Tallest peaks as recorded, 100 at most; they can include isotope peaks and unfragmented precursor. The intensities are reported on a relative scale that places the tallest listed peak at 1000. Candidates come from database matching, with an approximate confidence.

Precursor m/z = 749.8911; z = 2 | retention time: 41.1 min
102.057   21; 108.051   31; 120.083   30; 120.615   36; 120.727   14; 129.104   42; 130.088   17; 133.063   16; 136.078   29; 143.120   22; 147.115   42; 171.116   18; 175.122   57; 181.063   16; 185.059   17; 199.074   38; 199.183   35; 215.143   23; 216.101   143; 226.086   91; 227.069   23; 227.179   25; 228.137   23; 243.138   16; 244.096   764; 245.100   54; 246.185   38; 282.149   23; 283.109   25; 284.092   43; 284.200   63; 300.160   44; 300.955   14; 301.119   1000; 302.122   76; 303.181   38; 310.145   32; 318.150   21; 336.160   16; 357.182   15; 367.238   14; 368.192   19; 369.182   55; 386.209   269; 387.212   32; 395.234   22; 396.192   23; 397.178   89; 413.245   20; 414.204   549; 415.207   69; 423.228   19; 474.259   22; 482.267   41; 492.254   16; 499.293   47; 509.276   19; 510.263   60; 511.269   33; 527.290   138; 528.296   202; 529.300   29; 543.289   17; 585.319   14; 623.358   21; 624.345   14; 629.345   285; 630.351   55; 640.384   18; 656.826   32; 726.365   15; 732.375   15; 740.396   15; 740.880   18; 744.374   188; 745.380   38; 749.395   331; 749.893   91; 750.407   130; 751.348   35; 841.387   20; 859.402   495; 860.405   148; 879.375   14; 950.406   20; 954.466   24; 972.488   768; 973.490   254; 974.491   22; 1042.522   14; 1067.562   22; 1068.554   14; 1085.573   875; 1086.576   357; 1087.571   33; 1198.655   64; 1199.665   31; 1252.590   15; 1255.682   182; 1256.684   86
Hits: {"NEGIIIDDTPQGAR": "very high"}
Mods: none; Elemental formula: C62H103N19O24; Theoretical neutral mass: 1497.7423 Da; Share of listed intensity explained: 85%; Bonds covered: 10 of 13
Fragment annotation:
b3: 301.119
y10: 1085.573
y9: 972.488
b2: 244.096
b4: 414.204
y8: 859.402
y10 iso1: 1086.576
y6: 629.345
a4: 386.209
y9 iso1: 973.490
y5: 528.296
y7: 744.374
y12: 1255.682
y8 iso1: 860.405
a2: 216.101
b5: 527.290
b2-H2O: 226.086
parent++: 749.893
b4-NH3: 397.178
y12 iso1: 1256.684
b3 iso1: 302.122
b4 iso1: 415.207
y11: 1198.655
int GII: 284.200
b5-NH3: 510.263
y1: 175.122
y6 iso1: 630.351
b2 iso1: 245.100
a5: 499.293
int EGI: 300.160
b3-NH3: 284.092
y3: 303.181
y7 iso1: 745.380
int II-CO: 199.183
y10 iso2: 1087.571
b5-NH3 iso1: 511.269
a4 iso1: 387.212
y11 iso1: 1199.665
y5 iso1: 529.300
int II: 227.179
b3-H2O: 283.109
int EGI-H2O: 282.149
b4-H2O: 396.192
b2-NH3: 227.069
y9 iso2: 974.491
y10-H2O: 1067.562
int GI-CO: 143.120
E immonium: 102.057
int EGII: 413.245
y8-H2O: 841.387
b5-H2O: 509.276
int GI: 171.116
parent-H2O++: 740.880
y10++: 543.289
y7-H2O: 726.365

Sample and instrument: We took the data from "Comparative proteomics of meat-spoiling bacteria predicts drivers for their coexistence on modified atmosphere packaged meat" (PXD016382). The sample: material: bacterial cells; medium: meat simulation medium; time: exponential growth phase. Digestion was done with trypsin. Instrument: Q Exactive HF-X; fragmentation: HCD.